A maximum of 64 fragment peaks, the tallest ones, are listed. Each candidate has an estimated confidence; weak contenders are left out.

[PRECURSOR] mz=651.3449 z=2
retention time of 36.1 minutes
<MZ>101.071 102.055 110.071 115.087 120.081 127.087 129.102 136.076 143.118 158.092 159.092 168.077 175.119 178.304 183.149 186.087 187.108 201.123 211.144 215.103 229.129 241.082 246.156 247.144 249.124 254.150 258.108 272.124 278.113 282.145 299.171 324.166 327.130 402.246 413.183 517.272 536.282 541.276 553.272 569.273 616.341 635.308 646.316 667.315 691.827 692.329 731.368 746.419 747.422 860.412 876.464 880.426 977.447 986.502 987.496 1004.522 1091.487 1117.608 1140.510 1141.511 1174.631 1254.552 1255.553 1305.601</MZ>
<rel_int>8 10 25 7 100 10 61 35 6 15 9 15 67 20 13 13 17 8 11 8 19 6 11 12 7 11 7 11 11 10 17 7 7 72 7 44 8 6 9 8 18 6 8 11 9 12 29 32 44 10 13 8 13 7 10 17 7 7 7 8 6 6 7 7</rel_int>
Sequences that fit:
  QGIQEPIVFDR (confidence 98%)
Mods: none; Share of listed intensity explained: 29%; Bond coverage: 5 of 10; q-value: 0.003; Protein's organism: Scylla paramamosain; Neutral mass: 1300.675 Da
Peak annotations: a1+ (101.07); immonium E (102.06); immonium F (120.08); a2+ (158.09); b2-H2O+ (168.08); y1+ (175.12); b2+ (186.09); b3-NH3+ (282.15); b3+ (299.17); y4+ (536.28); b6-H2O+ (635.31); y6+ (746.42); y8-NH3+ (986.50)

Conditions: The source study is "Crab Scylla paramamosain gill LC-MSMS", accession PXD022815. The sample analysed here came from Scylla paramamosain. The enzyme used for digestion was trypsin. Fragment spectra were generated by HCD and measured on Orbitrap Fusion Lumos.